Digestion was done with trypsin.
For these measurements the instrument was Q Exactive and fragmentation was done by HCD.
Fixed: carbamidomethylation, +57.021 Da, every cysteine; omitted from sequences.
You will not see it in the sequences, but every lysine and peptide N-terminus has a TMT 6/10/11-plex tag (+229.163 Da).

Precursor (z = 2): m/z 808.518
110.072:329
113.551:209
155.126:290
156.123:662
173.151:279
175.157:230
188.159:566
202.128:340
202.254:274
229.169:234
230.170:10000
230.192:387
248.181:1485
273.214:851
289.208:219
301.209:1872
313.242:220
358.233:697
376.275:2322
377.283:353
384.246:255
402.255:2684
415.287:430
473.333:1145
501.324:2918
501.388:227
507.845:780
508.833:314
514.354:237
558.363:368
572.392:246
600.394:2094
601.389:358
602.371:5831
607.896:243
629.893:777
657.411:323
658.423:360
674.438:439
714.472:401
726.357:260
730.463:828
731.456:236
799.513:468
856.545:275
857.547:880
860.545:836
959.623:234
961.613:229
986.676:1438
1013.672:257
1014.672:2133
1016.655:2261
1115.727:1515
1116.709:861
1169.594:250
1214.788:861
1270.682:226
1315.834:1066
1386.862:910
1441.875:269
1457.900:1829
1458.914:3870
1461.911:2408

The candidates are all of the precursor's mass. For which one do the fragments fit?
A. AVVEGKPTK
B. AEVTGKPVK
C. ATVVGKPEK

Choice C, ATVVGKPEK. Matches among the b and y ions: 4 for A, 6 for B and 18 for C.

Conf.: 0.90
Peak annotations:
mz,ion
376.28,y1
602.37,y3
959.62,y4
1016.66,y5
508.83,y5 2+
1115.73,y6
558.36,y6 2+
1214.79,y7
607.90,y7 2+
1315.83,y8
658.42,y8 2+
301.21,b1
402.26,b2
501.32,b3
600.39,b4
657.41,b5
1014.67,b6
507.85,b6 2+
384.25,b2-H2O
273.21,a1
473.33,a3
986.68,a6
799.51,p-H2O 2+
415.29,GK internal
514.35,VGK internal
230.17,whole tag